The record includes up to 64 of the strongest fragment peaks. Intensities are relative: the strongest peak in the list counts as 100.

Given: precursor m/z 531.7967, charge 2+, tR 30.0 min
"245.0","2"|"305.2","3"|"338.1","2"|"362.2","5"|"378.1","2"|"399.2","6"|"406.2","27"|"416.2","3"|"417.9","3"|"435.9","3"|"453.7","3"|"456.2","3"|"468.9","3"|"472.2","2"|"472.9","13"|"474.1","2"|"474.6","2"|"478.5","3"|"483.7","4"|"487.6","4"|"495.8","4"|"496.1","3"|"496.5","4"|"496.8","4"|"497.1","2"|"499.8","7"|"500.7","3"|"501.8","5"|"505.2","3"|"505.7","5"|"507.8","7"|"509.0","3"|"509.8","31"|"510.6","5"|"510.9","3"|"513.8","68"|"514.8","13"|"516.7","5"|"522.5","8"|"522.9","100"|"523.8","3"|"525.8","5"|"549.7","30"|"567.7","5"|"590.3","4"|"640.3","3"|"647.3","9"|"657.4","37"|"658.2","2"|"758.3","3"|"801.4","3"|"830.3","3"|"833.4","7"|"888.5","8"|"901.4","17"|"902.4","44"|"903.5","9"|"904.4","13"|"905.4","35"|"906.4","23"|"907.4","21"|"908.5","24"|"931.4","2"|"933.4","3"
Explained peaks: {"y4": 416.2, "y7": 657.4, "b1": 406.2, "b3": 590.3, "b4": 647.3, "b6": 801.4, "b7": 888.5, "y2-17": 245.0, "y4-17": 399.2, "y5-17": 456.2, "y7-17": 640.3, "a1": 378.1, "parent-18^2": 522.9, "y7 isotope": 658.2}
Proposed sequence: (+304.21)-TPSGPGSR (98%)
Mods: a TMTpro tag on the N-terminus; Chemical formula: C38[13C]7H76N12[15N]2O15; Calculated mass: 1061.5790 Da; Mass error: -0.2 ppm; Cleavages seen: 5 of 7; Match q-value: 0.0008; Protein: histidine kinase (KY5_5722c, A0A291QG21); Position in protein: 80-87; Measured neutral mass: 1061.579 Da; Order not shown by the fragments: P2-S3, P5-G6

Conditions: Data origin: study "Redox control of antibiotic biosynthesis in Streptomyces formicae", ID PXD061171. In terms of species, the sample is from Streptomyces formicae. Proteolysis: trypsin. Fragmentation by CID; spectra measured on Orbitrap Eclipse. Fragment tolerance: 0.5 m/z.